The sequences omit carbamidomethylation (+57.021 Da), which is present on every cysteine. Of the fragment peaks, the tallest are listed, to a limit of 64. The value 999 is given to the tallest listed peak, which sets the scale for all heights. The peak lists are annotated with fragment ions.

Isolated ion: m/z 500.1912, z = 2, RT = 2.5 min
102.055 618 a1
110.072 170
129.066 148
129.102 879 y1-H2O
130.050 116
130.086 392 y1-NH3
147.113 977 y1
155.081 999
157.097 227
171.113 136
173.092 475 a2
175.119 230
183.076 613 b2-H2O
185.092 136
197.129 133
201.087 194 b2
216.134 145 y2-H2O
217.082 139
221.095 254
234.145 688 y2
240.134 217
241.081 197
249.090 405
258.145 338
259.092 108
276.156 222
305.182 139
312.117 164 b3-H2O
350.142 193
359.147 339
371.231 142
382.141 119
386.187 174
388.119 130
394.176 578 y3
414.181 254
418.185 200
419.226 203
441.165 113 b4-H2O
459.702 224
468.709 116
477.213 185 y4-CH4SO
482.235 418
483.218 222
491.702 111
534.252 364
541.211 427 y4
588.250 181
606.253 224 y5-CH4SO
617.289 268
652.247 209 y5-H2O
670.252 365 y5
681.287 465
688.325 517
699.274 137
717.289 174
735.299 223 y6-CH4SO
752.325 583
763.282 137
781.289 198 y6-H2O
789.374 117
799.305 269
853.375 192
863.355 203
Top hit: EAEEM[+15.9949]CSK (99%)
Mods: oxidation on M5
Elemental formula: C37H62N10O18S2
Theoretical neutral mass: 998.3685 Da
Intensity explained: 42%
Cleavages seen: 6 of 7
Observed mass: 998.368 Da
Order taken from the database: E1-A2
Probable second peptide in the scan: M[+15.9949]TAM[+15.9949]DNASK, 2+, precursor 500.71. Ions: 249.090 = b2, 305.182 = y3, 419.226 = y4, 534.252 = y5, 681.287 = y6, 752.325 = y7, 853.375 = y8

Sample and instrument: Organisms in this study: Homo sapiens and Mus musculus. Conditions of this sample: material: pancreatic islets. Cleaved with trypsin. Precursors were fragmented using HCD; instrument: Q Exactive.